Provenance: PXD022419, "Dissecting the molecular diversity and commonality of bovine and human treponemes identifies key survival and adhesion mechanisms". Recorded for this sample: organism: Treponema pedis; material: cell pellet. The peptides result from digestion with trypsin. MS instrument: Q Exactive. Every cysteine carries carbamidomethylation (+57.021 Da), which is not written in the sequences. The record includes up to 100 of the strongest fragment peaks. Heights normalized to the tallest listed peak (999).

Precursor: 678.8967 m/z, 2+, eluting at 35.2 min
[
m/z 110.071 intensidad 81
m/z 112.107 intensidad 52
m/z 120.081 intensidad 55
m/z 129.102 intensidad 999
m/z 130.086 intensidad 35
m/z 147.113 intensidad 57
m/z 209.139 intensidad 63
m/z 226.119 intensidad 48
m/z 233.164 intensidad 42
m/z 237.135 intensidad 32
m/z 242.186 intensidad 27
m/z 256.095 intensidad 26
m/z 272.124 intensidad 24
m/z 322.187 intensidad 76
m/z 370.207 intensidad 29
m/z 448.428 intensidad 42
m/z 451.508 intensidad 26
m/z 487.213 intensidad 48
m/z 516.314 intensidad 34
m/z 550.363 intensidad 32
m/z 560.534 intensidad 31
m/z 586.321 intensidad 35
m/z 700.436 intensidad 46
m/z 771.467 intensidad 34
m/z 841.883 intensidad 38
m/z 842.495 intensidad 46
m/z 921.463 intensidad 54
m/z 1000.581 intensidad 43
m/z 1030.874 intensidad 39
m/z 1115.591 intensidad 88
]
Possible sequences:
#1 LKDSAAAALQQIK	0.99
Modified residues: none | Share of listed intensity explained: 63% | Cleavages seen: 7 of 12 | Stretches of unproven order: L1-K2, S4-A5, A8-L9, Q10-I12
What each peak is:
- 147.113: y1
- 516.314: y4
- 700.436: y6
- 771.467: y7
- 842.495: y8
- 1000.581: y10
- 1115.591: y11
- 242.186: b2
- 586.321: b6
- 129.102: y1-H2O
- 130.086: y1-NH3